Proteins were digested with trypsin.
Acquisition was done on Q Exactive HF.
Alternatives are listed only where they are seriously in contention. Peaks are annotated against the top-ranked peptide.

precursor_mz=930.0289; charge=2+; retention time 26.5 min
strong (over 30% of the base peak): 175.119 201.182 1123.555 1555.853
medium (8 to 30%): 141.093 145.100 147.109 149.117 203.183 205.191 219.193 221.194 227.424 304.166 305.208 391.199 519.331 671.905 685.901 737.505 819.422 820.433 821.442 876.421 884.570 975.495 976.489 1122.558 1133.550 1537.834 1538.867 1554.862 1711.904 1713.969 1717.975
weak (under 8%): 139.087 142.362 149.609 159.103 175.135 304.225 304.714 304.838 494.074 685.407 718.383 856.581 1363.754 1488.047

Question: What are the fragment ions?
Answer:
175.119 y1
304.166 y2
391.199 y3
876.421 y9
975.495 y10
1122.558 y11
737.505 b1
884.570 b2
685.407 b8++
1538.867 b10-NH3
856.581 a2

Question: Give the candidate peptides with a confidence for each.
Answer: [+304.2054]-K[+304.2054]FVGGSGQVSER
Match confidence: confident

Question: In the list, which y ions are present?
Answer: y1, y2, y3, y9, y10 and y11.

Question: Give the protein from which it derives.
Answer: Amine oxidase (MAOA, A0A452EMC8), residues 141 to 152 (not unique: other genes encoding it, 1).

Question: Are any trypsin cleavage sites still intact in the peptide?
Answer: 1 in total, after K1.